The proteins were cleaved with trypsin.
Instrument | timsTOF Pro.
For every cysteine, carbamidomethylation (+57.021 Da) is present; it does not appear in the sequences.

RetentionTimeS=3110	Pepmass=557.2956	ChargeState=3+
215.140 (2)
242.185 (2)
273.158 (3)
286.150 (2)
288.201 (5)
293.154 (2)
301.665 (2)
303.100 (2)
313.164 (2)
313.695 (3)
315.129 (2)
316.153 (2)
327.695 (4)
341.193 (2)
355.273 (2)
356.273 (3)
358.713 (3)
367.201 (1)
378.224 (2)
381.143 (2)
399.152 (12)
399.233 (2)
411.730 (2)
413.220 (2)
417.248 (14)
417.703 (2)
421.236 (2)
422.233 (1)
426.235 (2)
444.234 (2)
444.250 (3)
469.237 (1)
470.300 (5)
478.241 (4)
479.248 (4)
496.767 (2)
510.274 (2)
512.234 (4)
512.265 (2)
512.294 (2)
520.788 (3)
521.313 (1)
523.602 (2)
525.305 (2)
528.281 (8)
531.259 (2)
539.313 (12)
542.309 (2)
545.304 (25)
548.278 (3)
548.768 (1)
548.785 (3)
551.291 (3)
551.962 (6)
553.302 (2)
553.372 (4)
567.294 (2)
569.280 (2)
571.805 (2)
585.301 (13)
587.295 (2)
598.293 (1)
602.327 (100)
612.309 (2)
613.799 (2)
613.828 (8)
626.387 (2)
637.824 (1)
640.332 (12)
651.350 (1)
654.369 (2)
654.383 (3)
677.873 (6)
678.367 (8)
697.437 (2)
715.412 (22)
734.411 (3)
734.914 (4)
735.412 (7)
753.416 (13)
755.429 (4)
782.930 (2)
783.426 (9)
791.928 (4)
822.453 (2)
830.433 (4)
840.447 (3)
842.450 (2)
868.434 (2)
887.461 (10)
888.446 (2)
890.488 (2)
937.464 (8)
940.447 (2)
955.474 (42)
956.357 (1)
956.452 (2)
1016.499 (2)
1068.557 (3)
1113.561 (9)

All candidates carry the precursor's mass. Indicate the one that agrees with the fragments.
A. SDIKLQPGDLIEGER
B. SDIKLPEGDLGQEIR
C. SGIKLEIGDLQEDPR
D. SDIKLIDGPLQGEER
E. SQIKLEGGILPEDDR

(B)
Counting the matched b and y ions gives 8 for A, 25 for B, 1 for C, 8 for D and 1 for E.

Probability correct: 99%
Marked peaks:
y2 288.201
y3 417.248
y4 545.304
y4++ 273.158
y5 602.327
y5++ 301.665
y6 715.412
y7 830.433
y8 887.461
y8++ 444.234
y9 1016.499
y10 1113.561
y11++ 613.828
y12++ 677.873
y13++ 734.411
y14++ 791.928
b3 316.153
b4 444.250
b6 654.383
b6++ 327.695
b7 783.426
b8 840.447
b9 955.474
b9++ 478.241
b10 1068.557
y3-H2O 399.233
y4-NH3 528.281
y5-NH3 585.301
y5-NH3++ 293.154
y10-H2O++ 548.278
y10-NH3++ 548.768
y14-H2O++ 782.930
b4-H2O 426.235
b5-H2O 539.313
b9-H2O 937.464
b9-H2O++ 469.237
a6 626.387
a7 755.429
precursor-H2O+++ 551.291
IK internal 242.185
GQE internal 315.129
IKL internal 355.273
PEGD internal 399.152
DIKL internal 470.300
PEGDL internal 512.234
y10-H2O++ M+1 548.785
y13++ M+1 734.914
y13++ M+2 735.412